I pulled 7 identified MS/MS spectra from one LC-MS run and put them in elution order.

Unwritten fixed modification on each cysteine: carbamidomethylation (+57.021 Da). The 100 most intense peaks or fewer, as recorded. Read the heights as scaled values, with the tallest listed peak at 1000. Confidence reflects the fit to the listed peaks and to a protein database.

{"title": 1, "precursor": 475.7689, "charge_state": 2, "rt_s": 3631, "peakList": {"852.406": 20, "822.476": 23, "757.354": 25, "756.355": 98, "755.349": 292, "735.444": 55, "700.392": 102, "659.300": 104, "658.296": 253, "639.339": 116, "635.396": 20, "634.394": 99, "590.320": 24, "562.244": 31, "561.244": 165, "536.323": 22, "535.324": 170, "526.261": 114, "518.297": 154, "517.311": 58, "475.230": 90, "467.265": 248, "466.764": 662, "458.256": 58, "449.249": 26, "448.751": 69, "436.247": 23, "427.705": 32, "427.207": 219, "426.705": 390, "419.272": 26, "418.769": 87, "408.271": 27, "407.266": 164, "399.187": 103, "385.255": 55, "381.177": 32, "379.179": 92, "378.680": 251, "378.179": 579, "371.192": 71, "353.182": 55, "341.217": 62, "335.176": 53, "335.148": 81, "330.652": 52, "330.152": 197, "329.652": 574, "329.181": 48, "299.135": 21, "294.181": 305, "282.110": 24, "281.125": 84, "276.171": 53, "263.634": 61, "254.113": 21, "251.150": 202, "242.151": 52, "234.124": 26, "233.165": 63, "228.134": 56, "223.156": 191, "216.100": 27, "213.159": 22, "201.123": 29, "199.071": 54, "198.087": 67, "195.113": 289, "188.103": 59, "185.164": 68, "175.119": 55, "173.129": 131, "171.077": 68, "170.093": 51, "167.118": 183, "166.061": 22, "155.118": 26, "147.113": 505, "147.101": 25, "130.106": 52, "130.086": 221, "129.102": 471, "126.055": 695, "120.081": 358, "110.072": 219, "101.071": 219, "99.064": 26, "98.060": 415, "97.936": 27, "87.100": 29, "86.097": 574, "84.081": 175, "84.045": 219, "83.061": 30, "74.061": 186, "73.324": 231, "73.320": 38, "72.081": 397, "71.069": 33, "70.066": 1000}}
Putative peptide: QSTVQLFK
Match confidence: 99%
Formula: C43H71N11O13
Organism: Nematostella vectensis
Fragment ions: 147.113 [y1]; 294.181 [y2]; 407.266 [y3]; 535.324 [y4]; 634.394 [y5]; 735.444 [y6]; 822.476 [y7]; 216.100 [b2]; 129.102 [y1-H2O]; 130.086 [y1-NH3]; 276.171 [y2-H2O]; 517.311 [y4-H2O]; 518.297 [y4-NH3]; 198.087 [b2-H2O]; 199.071 [b2-NH3]; 299.135 [b3-H2O]; 399.187 [b4-NH3]; 526.261 [b5-H2O]; 639.339 [b6-H2O]; 101.071 [a1]; 188.103 [a2]; 466.764 [p-H2O(2+)]; 329.181 [int TVQ]; 341.217 [int VQL]; 72.081 [Imm-V]; 74.061 [Imm-T]; 84.045 [Imm-Q-NH3]; 84.081 [Imm-K-NH3]; 86.097 [Imm-L/I]; 120.081 [Imm-F]; 87.100 [Imm-L/I isotope]; 130.106 [y1-H2O isotope]; 408.271 [y3 isotope]; 467.265 [p-H2O(2+) isotope]; 536.323 [y4 isotope]; 635.396 [y5 isotope]

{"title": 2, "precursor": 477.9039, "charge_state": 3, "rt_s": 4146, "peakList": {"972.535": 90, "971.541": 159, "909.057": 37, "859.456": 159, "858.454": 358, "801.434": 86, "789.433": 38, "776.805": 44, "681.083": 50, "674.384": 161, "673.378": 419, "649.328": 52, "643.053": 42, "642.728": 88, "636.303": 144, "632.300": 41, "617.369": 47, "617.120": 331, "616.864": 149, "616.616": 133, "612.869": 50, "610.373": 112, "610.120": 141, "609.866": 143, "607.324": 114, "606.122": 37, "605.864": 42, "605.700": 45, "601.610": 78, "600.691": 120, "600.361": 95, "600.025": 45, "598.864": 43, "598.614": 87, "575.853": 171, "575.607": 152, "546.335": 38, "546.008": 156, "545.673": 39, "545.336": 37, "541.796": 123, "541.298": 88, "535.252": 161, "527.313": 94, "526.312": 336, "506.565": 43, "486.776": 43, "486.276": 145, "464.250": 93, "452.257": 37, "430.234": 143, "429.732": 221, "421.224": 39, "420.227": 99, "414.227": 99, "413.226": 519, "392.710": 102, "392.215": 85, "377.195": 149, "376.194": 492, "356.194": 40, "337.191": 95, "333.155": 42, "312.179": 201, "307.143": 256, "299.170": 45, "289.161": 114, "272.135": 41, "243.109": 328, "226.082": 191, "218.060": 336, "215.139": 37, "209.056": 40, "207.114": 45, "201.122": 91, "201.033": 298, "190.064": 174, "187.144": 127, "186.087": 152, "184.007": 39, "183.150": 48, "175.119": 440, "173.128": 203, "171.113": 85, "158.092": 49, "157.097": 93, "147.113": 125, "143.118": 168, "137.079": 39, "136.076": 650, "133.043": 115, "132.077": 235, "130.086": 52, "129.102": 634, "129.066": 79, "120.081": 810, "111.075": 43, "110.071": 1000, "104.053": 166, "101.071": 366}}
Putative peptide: KTSFANFTDICK
Match confidence: 90%
Formula: C63H98N16O20S
Organism: Nematostella vectensis
Fragment ions: 147.113 [y1]; 307.143 [y2]; 420.227 [y3]; 535.252 [y4]; 636.303 [y5]; 464.250 [b4]; 649.328 [b6]; 129.102 [y1-H2O]; 130.086 [y1-NH3]; 299.170 [b3-H2O]; 632.300 [b6-NH3]; 120.081 [Imm-F]; 133.043 [Imm-C(cam)]
Probable co-eluting peptide: GCNQLGQFLTHR/3 at m/z 477.57, with 175.119 [y1]; 218.060 [b2]; 312.179 [y2]; 413.226 [y3]; 526.312 [y4]; 673.378 [y5]; 801.434 [y6]; 858.454 [y7]; 971.541 [y8]

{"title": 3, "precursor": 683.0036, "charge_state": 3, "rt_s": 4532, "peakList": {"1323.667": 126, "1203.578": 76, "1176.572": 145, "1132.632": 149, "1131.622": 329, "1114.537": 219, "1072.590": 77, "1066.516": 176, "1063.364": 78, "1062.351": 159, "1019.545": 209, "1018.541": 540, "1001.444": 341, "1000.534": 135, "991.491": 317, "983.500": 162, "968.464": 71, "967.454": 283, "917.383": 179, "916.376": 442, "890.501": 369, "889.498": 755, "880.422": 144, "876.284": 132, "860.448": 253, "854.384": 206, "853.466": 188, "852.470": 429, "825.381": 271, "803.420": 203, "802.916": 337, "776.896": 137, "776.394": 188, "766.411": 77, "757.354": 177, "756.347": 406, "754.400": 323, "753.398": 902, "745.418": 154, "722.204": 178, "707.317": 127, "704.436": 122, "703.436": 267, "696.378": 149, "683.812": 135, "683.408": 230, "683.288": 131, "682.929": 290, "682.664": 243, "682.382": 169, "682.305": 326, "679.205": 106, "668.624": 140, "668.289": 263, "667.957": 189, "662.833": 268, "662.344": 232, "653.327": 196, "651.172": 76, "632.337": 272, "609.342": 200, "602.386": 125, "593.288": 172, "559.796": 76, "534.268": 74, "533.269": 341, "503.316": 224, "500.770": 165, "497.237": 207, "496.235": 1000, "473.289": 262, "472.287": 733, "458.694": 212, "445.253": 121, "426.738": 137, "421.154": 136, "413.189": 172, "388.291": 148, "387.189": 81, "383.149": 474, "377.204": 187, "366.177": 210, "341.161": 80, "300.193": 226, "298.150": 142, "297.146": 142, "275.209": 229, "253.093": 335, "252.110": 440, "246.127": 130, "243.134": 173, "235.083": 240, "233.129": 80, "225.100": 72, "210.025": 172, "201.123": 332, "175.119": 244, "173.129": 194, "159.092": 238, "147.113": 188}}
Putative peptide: NHMLPYCLEGETVDLKK
Match confidence: 99%
Formula: C89H143N23O28S2
Organism: Nematostella vectensis
Fragment ions: 147.113 [y1]; 275.209 [y2]; 388.291 [y3]; 503.316 [y4]; 602.386 [y5]; 703.436 [y6]; 889.498 [y8]; 445.253 [y8(2+)]; 1018.541 [y9]; 1131.622 [y10]; 776.394 [y13(2+)]; 252.110 [b2]; 383.149 [b3]; 496.235 [b4]; 593.288 [b5]; 297.146 [b5(2+)]; 756.347 [b6]; 916.376 [b7]; 458.694 [b7(2+)]; 1000.534 [y9-H2O]; 500.770 [y9-H2O(2+)]; 235.083 [b2-NH3]; 387.189 [int GETV]; 421.154 [int PYC]; 497.237 [b4 isotope]; 704.436 [y6 isotope]; 757.354 [b6 isotope]; 776.896 [y13(2+) isotope]; 890.501 [y8 isotope]; 917.383 [b7 isotope]; 1019.545 [y9 isotope]; 1132.632 [y10 isotope]

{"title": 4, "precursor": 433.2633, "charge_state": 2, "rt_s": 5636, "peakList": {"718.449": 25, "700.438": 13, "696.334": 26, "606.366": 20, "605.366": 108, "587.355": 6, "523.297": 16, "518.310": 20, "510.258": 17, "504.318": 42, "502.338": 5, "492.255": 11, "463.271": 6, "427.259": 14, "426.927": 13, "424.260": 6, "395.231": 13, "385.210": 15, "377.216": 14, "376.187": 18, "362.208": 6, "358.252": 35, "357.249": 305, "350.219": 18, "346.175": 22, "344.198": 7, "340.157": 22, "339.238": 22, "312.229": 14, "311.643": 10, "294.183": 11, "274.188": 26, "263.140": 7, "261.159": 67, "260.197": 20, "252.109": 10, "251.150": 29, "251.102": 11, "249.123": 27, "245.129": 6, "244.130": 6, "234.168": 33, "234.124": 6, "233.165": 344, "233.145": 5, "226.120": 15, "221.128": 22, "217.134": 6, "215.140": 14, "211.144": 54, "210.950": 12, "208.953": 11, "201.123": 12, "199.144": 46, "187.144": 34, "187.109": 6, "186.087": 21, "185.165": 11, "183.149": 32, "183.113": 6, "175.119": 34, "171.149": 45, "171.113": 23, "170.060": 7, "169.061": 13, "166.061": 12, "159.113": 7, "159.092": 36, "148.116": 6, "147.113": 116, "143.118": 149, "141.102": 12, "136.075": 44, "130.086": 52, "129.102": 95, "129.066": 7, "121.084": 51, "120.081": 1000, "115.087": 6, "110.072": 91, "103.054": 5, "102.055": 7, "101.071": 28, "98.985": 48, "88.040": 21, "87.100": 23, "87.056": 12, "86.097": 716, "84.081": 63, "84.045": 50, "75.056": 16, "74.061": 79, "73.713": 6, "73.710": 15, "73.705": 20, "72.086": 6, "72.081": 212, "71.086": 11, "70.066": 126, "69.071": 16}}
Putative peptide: FLTFPLK
Match confidence: 99%
Formula: C45H68N8O9
Organism: Nematostella vectensis
Fragment ions: 147.113 [y1]; 260.197 [y2]; 357.249 [y3]; 504.318 [y4]; 605.366 [y5]; 718.449 [y6]; 261.159 [b2]; 362.208 [b3]; 129.102 [y1-H2O]; 130.086 [y1-NH3]; 339.238 [y3-H2O]; 587.355 [y5-H2O]; 294.183 [y5-H2O(2+)]; 700.438 [y6-H2O]; 344.198 [b3-H2O]; 233.165 [a2]; 424.260 [p-H2O(2+)]; 183.149 [int PL-CO]; 187.144 [int LT-CO]; 211.144 [int PL]; 215.140 [int LT]; 217.134 [int FP-CO]; 221.128 [int TF-CO]; 245.129 [int FP]; 249.123 [int TF]; 346.175 [int TFP]; 70.066 [Imm-P]; 74.061 [Imm-T]; 84.081 [Imm-K-NH3]; 86.097 [Imm-L/I]; 120.081 [Imm-F]; 87.100 [Imm-L/I isotope]; 121.084 [Imm-F isotope]; 148.116 [y1 isotope]; 234.168 [a2 isotope]; 358.252 [y3 isotope]; 606.366 [y5 isotope]

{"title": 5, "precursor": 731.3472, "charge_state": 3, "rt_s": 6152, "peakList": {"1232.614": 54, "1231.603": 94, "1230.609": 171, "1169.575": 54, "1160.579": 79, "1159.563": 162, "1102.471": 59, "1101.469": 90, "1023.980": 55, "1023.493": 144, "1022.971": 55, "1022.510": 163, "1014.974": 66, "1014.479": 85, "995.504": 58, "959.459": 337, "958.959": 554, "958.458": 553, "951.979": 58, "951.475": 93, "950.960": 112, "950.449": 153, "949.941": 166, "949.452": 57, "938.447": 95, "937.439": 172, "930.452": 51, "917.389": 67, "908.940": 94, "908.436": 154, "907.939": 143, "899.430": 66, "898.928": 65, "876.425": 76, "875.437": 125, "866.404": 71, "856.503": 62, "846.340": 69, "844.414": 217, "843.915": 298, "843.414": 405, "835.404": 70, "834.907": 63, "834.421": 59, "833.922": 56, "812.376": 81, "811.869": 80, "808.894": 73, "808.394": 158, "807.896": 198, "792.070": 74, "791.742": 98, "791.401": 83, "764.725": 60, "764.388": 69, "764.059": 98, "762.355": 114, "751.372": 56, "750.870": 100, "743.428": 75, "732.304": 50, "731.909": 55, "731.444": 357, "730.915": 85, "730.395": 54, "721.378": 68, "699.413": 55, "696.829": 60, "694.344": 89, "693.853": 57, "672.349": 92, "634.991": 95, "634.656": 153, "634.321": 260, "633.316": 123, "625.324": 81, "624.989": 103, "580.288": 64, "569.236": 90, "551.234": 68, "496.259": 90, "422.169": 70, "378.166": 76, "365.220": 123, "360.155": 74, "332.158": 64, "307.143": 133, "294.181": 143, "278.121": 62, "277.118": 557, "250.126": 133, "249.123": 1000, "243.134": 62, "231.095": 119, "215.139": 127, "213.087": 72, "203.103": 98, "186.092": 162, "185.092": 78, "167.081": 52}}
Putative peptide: FETEANNGVAHFLEHMAFK
Match confidence: 99%
Formula: C99H142N26O29S
Organism: Nematostella vectensis
Fragment ions: 294.181 [y2]; 365.220 [y3]; 496.259 [y4]; 633.316 [y5]; 762.355 [y6]; 875.437 [y7]; 1022.510 [y8]; 1159.563 [y9]; 580.288 [y9(2+)]; 1230.609 [y10]; 693.853 [y12(2+)]; 750.870 [y13(2+)]; 807.896 [y14(2+)]; 843.414 [y15(2+)]; 907.939 [y16(2+)]; 958.458 [y17(2+)]; 1022.971 [y18(2+)]; 277.118 [b2]; 378.166 [b3]; 834.907 [y15-NH3(2+)]; 898.928 [y16-H2O(2+)]; 949.452 [y17-H2O(2+)]; 360.155 [b3-H2O]; 249.123 [a2]; 203.103 [int ET-CO]; 213.087 [int ET-H2O]; 215.139 [int LE-CO]; 231.095 [int ET]; 243.134 [int LE]; 250.126 [a2 isotope]; 278.121 [b2 isotope]; 751.372 [y13(2+) isotope]; 808.394 [y14(2+) isotope]; 808.894 [y14(2+) 2nd isotope]; 835.404 [y15-NH3(2+) isotope]; 843.915 [y15(2+) isotope]; 844.414 [y15(2+) 2nd isotope]; 899.430 [y16-H2O(2+) isotope]; 908.436 [y16(2+) isotope]; 908.940 [y16(2+) 2nd isotope]; 958.959 [y17(2+) isotope]; 959.459 [y17(2+) 2nd isotope]; 1231.603 [y10 isotope]; 1232.614 [y10 2nd isotope]

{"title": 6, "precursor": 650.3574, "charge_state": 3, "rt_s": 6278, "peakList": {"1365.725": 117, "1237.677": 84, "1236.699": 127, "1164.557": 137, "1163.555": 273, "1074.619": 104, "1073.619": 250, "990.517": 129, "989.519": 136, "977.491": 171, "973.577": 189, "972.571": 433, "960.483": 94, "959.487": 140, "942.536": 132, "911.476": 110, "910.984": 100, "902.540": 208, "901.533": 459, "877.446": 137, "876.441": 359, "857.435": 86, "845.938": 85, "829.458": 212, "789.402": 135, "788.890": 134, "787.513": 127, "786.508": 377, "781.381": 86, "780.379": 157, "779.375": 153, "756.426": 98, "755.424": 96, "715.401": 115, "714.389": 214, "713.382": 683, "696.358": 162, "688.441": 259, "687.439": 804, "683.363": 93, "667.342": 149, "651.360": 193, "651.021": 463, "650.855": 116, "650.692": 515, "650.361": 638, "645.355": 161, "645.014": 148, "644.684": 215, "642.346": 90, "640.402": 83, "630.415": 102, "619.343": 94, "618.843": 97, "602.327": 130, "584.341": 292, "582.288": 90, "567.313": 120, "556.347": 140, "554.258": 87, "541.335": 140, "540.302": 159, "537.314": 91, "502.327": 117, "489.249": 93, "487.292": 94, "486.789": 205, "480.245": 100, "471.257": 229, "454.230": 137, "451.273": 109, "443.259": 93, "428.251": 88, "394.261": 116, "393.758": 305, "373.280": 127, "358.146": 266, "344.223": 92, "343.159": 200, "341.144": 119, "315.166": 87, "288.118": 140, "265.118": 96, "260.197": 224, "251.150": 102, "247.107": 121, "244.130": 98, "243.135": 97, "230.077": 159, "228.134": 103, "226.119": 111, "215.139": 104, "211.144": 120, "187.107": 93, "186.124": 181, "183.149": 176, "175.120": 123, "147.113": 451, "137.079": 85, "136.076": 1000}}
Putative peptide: KDNLIEYTADVGKELLK
Match confidence: 99%
Formula: C87H145N21O29
Organism: Nematostella vectensis
Fragment ions: 147.113 [y1]; 260.197 [y2]; 373.280 [y3]; 502.327 [y4]; 630.415 [y5]; 687.439 [y6]; 344.223 [y6(2+)]; 786.508 [y7]; 393.758 [y7(2+)]; 901.533 [y8]; 451.273 [y8(2+)]; 972.571 [y9]; 486.789 [y9(2+)]; 1073.619 [y10]; 537.314 [y10(2+)]; 1236.699 [y11]; 618.843 [y11(2+)]; 1365.725 [y12]; 683.363 [y12(2+)]; 910.984 [y16(2+)]; 244.130 [b2]; 471.257 [b4]; 584.341 [b5]; 713.382 [b6]; 876.441 [b7]; 977.491 [b8]; 489.249 [b8(2+)]; 1163.555 [b10]; 582.288 [b10(2+)]; 788.890 [b14(2+)]; 226.119 [b2-H2O]; 341.144 [b3-NH3]; 454.230 [b4-NH3]; 567.313 [b5-NH3]; 696.358 [b6-NH3]; 959.487 [b8-H2O]; 480.245 [b8-H2O(2+)]; 780.379 [b14-NH3(2+)]; 443.259 [a4]; 556.347 [a5]; 644.684 [p-NH3(3+)]; 650.361 [p(3+)]; 186.124 [int GK]; 215.139 [int IE-CO]; 228.134 [int NL]; 230.077 [int DN]; 243.135 [int IE]; 247.107 [int YT-H2O]; 265.118 [int YT]; 288.118 [int TAD]; 315.166 [int GKE]; 343.159 [int DNL]; 428.251 [int GKEL]; 136.076 [Imm-Y]; 137.079 [Imm-Y isotope]; 394.261 [y7(2+) isotope]; 487.292 [y9(2+) isotope]; 619.343 [y11(2+) isotope]; 645.014 [p-NH3(3+) isotope]; 650.692 [p(3+) isotope]; 651.021 [p(3+) 2nd isotope]; 651.360 [p(3+) 3rd isotope]; 688.441 [y6 isotope]; 714.389 [b6 isotope]; 787.513 [y7 isotope]; 877.446 [b7 isotope]; 902.540 [y8 isotope]; 960.483 [b8-H2O isotope]; 973.577 [y9 isotope]; 1074.619 [y10 isotope]; 1164.557 [b10 isotope]

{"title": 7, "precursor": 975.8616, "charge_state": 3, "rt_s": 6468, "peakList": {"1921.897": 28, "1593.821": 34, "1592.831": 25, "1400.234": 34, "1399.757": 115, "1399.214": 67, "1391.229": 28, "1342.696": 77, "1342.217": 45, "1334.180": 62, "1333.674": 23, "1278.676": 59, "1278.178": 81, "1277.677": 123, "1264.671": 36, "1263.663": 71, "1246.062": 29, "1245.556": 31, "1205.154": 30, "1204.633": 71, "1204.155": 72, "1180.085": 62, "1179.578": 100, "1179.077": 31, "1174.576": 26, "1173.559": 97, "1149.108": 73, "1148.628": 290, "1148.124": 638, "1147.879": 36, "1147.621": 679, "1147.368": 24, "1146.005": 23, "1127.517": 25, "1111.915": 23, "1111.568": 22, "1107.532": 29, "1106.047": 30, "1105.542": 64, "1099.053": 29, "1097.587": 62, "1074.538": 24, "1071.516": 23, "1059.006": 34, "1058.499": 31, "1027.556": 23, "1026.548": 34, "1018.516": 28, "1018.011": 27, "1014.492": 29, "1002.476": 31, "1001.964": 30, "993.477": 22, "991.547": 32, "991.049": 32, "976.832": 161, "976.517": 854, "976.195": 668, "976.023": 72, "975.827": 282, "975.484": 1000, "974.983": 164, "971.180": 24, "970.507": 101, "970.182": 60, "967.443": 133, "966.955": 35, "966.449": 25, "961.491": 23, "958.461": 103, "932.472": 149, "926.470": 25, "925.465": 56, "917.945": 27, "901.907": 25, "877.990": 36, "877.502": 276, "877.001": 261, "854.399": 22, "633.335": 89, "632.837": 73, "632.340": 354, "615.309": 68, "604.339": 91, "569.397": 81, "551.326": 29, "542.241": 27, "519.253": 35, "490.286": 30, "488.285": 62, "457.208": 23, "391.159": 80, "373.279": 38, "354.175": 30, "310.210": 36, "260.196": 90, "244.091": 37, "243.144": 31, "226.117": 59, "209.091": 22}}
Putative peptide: KNEFIPTDLDIRPAPGETSQFPVLIK
Match confidence: 90%
Formula: C134H213N33O40
Organism: Nematostella vectensis
Fragment ions: 260.196 [y2]; 373.279 [y3]; 569.397 [y5]; 877.001 [y16(2+)]; 991.049 [y18(2+)]; 1147.621 [y21(2+)]; 1204.155 [y22(2+)]; 1277.677 [y23(2+)]; 1342.217 [y24(2+)]; 1399.214 [y25(2+)]; 243.144 [b2]; 519.253 [b4]; 632.340 [b5]; 1173.559 [b10]; 1105.542 [b20(2+)]; 1179.077 [b21(2+)]; 1333.674 [b24(2+)]; 226.117 [b2-NH3]; 354.175 [b3-H2O]; 615.309 [b5-NH3]; 1592.831 [b14-H2O]; 1593.821 [b14-NH3]; 604.339 [a5]; 970.182 [p-NH3(3+)]; 244.091 [int NE]; 310.210 [int PVL]; 391.159 [int NEF]; 542.241 [int PTDLD]; 877.502 [y16(2+) isotope]; 991.547 [y18(2+) isotope]; 1106.047 [b20(2+) isotope]; 1148.124 [y21(2+) isotope]; 1148.628 [y21(2+) 2nd isotope]; 1278.178 [y23(2+) isotope]; 1278.676 [y23(2+) 2nd isotope]; 1334.180 [b24(2+) isotope]

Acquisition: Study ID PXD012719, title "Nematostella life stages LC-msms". The biological source of the sample is Nematostella vectensis. Proteins were proteolysed with trypsin. Which instrument and fragmentation? Q Exactive and HCD.